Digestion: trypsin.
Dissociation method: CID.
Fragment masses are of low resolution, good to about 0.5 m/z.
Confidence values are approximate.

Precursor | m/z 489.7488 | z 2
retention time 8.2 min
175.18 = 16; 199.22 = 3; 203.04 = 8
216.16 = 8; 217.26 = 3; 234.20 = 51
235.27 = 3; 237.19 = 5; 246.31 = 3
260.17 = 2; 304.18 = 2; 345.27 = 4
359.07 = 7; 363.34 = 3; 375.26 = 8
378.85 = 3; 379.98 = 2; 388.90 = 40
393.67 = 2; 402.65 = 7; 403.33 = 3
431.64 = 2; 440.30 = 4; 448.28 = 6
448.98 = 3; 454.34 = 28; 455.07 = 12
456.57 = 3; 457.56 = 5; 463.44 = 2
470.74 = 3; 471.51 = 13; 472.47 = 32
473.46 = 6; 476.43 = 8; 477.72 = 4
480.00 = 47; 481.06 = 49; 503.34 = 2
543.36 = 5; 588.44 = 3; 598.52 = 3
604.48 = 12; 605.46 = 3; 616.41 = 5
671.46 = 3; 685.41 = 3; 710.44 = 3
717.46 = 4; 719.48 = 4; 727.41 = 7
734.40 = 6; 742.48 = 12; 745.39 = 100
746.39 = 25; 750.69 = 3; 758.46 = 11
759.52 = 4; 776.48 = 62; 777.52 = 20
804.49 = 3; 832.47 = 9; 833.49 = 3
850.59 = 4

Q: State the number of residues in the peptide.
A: 9 residues in total.

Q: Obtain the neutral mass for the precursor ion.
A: 977.483 Da, i.e. (m/z − 1.00728) × 2.

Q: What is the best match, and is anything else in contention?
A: AMGDKIESK 99%

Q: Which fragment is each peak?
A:
175.18,a2
203.04,b2
216.16,y2-H2O
234.20,y2
260.17,b3
345.27,y3-H2O
363.34,y3
375.26,b4
388.90,y7++
454.34,y8++
476.43,y4
481.06,precursor-H2O++
503.34,b5
604.48,y5
605.46,y5 isotope
616.41,b6
717.46,a7
719.48,y6
727.41,b7-H2O
745.39,b7
746.39,b7 isotope
758.46,y7-H2O
776.48,y7
777.52,y7 isotope
804.49,a8
832.47,b8
833.49,b8 isotope

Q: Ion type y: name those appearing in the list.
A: y2, y3, y4, y5, y6, y7 and y8.